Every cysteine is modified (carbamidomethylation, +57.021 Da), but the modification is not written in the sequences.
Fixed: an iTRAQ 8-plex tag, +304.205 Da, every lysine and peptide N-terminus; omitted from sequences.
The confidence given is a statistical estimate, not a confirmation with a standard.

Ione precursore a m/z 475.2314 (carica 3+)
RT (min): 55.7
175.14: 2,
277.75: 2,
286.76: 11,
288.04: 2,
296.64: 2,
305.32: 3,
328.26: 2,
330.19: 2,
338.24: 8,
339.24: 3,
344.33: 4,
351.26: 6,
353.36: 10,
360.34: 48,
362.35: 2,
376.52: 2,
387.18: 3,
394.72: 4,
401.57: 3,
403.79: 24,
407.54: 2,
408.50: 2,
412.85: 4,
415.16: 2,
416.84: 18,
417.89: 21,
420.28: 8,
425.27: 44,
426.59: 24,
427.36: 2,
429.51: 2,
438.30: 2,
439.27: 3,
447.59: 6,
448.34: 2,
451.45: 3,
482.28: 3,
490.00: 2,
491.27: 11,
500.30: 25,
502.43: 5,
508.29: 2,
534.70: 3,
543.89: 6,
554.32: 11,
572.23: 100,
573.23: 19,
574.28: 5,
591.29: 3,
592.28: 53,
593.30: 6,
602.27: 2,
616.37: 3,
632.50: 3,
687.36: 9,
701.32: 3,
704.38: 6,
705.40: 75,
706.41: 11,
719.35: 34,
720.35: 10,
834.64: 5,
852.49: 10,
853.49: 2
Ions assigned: 175.14 y1 +R, 338.24 y2 +Y, 425.27 y3 +S, 572.23 y4 +M[Oxidation], 286.76 y4^2, 719.35 y5 +F, 360.34 y5^2, 416.84 y6^2 +L, 420.28 b1 +D, 592.28 b3 +GD, 705.40 b4 +L, 353.36 b4^2, 852.49 b5 +F, 426.59 b5^2, 500.30 b6^2 +M[Oxidation], 543.89 b7^2 +S, 701.32 y5-18, 687.36 b4-18, 417.89 b5-18^2, 491.27 b6-18^2, 573.23 y4 13C, 593.30 b3 13C, 706.41 b4 13C, 720.35 y5 13C, 853.49 b5 13C
Shortlist:
1. DGDLFM[Oxidation]SYR - almost certain
Modifications: oxidation on M6; Calculated mass: 1422.6756 Da; Mass error: -2.3 ppm; Share of listed intensity explained: 80%; Neutral mass: 1422.672 Da; Residues whose order the peaks leave open: G2-D3

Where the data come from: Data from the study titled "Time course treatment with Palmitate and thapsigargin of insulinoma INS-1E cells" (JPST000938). The material is from Rattus rattus. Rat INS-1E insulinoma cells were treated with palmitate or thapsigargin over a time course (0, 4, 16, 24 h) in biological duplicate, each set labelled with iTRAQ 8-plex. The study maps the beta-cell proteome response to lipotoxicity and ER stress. The sample: material: INS-1E insulinoma cells; strain: INS-1E. The proteins were cleaved with trypsin. Recorded with CID fragmentation (instrument: LTQ Orbitrap Velos). MS2 resolution: low (0.5 m/z tolerance).